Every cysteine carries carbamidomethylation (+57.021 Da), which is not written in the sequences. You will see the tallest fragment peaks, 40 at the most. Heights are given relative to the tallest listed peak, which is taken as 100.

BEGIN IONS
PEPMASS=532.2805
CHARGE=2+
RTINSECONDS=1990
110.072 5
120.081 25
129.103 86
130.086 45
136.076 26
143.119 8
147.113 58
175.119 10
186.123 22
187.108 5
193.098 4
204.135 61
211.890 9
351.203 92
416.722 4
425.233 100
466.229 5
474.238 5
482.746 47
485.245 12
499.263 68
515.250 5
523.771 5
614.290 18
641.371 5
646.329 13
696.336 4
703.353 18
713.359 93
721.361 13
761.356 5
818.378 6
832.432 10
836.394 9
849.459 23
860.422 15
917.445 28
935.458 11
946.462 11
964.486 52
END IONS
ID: VDNRIDFGK - 99%
Molecular formula: C46H74N14O15
Mass error: +0.6 ppm
Share of listed intensity explained: 83%
Backbone bonds with an ion: 7 of 8
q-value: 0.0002
Measured neutral mass: 1062.546 Da
Order taken from the database: N3-R4
Peaks accounted for:
147.113	y1
204.135	y2
351.203	y3
466.229	y4
849.459	y7
425.233	y7++
964.486	y8
482.746	y8++
485.245	b4
713.359	b6
860.422	b7
917.445	b8
129.103	y1-H2O
130.086	y1-NH3
186.123	y2-H2O
832.432	y7-NH3
416.722	y7-NH3++
474.238	y8-NH3++
696.336	b6-NH3
187.108	a2
523.771	precursor-NH3++
499.263	int DNRI
120.081	imm(F)

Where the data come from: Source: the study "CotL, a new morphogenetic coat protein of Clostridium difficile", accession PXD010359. The sample under study is from Clostridioides difficile 630. Sample details: strain: 630; material: spores; extract: total spore proteins, urea 8 M. Proteolysis: trypsin. Acquired on Q Exactive HF with HCD.